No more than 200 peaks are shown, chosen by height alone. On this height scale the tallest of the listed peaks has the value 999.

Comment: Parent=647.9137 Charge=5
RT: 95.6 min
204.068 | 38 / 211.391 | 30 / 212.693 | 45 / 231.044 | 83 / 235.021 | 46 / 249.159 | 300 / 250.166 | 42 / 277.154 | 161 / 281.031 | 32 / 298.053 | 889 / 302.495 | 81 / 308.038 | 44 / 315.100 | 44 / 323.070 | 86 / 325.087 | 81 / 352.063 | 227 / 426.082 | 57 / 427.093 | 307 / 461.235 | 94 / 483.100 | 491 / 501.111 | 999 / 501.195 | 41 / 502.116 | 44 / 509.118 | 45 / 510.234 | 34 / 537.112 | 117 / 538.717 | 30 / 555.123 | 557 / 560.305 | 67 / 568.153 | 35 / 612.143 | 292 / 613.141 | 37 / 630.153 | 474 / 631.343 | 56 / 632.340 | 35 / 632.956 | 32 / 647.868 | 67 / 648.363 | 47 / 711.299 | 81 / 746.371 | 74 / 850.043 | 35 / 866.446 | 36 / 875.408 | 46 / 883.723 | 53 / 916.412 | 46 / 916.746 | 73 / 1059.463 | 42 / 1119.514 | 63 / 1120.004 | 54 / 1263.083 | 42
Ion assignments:
461.235  y4
560.305  y5
631.343  y6
746.371  y7
875.408  y8
711.299  y13^2
1119.514  y20^2
916.412  y25^3
277.154  b2
249.159  a2
632.340  y6+i
916.746  y25^3+i
Leading candidate: YLIVVTDGHPLEGYKEPC[Cysteinyl]GGLEDAVNEAK
Assignment confidence: 0.35
Other contenders: none
Observed mass: 3234.532 Da

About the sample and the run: In terms of species, the sample is from Homo sapiens. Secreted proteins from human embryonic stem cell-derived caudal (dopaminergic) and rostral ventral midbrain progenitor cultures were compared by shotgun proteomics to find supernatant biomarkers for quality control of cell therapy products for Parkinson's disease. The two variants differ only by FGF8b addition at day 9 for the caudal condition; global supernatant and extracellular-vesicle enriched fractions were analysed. Recorded for this sample: method: label-free LC-MS/MS, Q Exactive HF-X. The proteins underwent trypsin digestion. The method of fragmentation was HCD.